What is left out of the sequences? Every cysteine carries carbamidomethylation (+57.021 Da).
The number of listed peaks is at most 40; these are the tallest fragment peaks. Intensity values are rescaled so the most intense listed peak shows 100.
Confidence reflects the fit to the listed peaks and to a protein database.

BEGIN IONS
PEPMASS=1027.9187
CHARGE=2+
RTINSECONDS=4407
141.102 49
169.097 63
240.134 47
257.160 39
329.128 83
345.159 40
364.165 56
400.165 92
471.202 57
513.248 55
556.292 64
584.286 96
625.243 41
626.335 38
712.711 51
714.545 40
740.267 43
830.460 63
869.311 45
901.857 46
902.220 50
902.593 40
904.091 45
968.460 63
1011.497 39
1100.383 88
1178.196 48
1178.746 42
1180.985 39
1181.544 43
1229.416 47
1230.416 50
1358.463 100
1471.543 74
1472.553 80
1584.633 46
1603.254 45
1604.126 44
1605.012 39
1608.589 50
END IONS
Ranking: {"APACALLEEACEDCTCGK": 0.99}
Modifications: only the fixed ones; Chemical formula: C80H131N23O32S4; Precursor error: +0.7 ppm; Share of listed intensity explained: 62%; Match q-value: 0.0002; Protein match: Uncharacterized protein (A0A0F7SS99); Residues: 15-32; Organism: Phaffia rhodozyma; Stretches of unproven order: A1-P2, A10-C11, C14-T15, C16-K18
Peak assignments: 364.165 -> y(3), 625.243 -> y(5), 740.267 -> y(6), 869.311 -> y(7), 1100.383 -> y(9), 1229.416 -> y(10), 1358.463 -> y(11), 1471.543 -> y(12), 1584.633 -> y(13), 169.097 -> b(2), 240.134 -> b(3), 400.165 -> b(4), 471.202 -> b(5), 584.286 -> b(6), 141.102 -> a(2), 556.292 -> a(6), 329.128 -> internal PAC, 345.159 -> internal CAL, 513.248 -> internal PACAL, 626.335 -> internal PACALL, 1230.416 -> y(10)+i, 1472.553 -> y(12)+i

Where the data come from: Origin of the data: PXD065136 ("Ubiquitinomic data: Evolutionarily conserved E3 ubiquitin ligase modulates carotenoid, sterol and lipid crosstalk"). The sample derives from Phaffia rhodozyma. Sample conditions: strain: CBS 6938; material: cells; time: 12 h culture; extract: K-ε-GG ubiquitin remnant peptide enrichment. The protein sample was treated with trypsin for digestion. Fragment spectra were generated by HCD and measured on Q Exactive HF-X.